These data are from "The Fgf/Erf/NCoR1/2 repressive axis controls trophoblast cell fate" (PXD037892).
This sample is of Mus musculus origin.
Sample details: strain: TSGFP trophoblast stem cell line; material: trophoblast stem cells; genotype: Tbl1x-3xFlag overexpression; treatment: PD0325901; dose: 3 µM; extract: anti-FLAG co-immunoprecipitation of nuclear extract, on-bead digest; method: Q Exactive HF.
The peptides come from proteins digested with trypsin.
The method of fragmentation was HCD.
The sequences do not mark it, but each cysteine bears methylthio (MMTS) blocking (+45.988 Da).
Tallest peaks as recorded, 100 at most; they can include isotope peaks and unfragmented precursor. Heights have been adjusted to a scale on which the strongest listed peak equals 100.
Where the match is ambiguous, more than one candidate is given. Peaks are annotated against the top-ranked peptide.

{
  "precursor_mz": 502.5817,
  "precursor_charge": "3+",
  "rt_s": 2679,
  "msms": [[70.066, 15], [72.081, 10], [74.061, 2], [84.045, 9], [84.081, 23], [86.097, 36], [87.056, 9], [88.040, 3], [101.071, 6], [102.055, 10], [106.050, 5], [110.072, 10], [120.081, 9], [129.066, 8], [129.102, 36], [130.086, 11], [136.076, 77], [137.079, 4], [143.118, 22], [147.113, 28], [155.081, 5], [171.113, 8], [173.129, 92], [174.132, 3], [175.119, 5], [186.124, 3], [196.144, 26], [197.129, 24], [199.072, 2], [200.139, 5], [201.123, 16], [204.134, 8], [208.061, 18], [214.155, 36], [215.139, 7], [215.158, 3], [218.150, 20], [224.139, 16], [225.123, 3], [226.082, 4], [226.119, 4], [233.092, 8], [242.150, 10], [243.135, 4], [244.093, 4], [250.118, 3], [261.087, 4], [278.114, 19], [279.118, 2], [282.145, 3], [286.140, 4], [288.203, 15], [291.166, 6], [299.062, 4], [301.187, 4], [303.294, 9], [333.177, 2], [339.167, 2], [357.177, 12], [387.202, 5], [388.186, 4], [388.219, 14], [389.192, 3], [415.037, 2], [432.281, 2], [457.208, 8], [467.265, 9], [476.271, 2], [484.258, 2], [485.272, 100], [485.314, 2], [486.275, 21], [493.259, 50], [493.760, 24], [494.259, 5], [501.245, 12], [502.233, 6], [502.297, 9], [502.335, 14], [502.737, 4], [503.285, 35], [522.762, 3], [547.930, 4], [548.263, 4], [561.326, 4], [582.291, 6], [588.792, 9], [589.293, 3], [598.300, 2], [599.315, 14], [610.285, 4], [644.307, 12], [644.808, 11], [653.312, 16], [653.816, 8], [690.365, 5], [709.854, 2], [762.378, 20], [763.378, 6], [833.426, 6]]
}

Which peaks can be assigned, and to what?
147.113 [y1], 74.061 [y1^2+], 218.150 [y2], 432.281 [y4], 561.326 [y5], 690.365 [y6], 588.792 [y10^2+], 653.312 [y11^2+], 709.854 [y12^2+], 201.123 [b2], 129.102 [y1-H2O], 130.086 [y1-NH3], 200.139 [y2-H2O], 522.762 [y9-H2O^2+], 644.307 [y11-H2O^2+], 173.129 [a2], 339.167 [int(LEN-H2O)], 357.177 [int(LEN)], 84.045 [imm(E-H2O)], 84.081 [imm(K-NH3)], 86.097 [imm(L/I)], 87.056 [imm(N)], 88.040 [imm(D)], 102.055 [imm(E)], 174.132 [a2 isotope], 589.293 [y10^2+ isotope], 644.808 [y11-H2O^2+ isotope], 653.816 [y11^2+ isotope]

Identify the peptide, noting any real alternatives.
SLENEDKEETLAK (secure, 99%)
Apparently also in the isolation window: QIYNPPSGK, charge 2, m/z 502.27; its peaks: 204.134 [y2], 242.150 [b2], 291.166 [y3], 388.219 [y4], 485.272 [y5], 599.315 [y6], 762.378 [y7]